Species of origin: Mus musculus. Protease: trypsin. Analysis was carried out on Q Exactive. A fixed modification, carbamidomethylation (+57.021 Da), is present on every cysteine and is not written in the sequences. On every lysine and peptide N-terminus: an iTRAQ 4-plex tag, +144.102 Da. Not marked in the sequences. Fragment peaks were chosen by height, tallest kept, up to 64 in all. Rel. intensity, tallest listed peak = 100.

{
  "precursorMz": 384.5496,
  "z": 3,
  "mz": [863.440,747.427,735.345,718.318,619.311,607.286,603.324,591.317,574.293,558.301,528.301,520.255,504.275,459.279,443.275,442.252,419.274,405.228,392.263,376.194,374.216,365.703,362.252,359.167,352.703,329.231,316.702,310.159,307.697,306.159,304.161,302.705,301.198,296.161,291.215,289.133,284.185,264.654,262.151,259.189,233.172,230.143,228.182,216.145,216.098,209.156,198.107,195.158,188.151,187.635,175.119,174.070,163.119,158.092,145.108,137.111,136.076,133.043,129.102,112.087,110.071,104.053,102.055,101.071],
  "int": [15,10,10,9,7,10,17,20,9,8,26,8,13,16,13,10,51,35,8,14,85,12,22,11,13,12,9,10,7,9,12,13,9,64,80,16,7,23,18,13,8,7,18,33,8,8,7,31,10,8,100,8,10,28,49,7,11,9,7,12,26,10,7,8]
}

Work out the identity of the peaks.
imm Q (101.071), imm M (104.053), imm R-NH3 (112.087), whole tag (145.108), y1-NH3 (158.092), y1 (175.119), b1^2+ (209.156), y2-NH3 (289.133), y2 (306.159), b3-H2O^2+ (307.697), b3^2+ (316.702), y6-H2O^2+ (359.167), b4-NH3^2+ (365.703), b4^2+ (374.216), y3 (405.228), y4 (520.255), y5 (607.286), y6-NH3 (718.318), y6 (735.345), b4 (747.427)

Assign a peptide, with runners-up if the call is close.
KQSDVMR, probability 0.90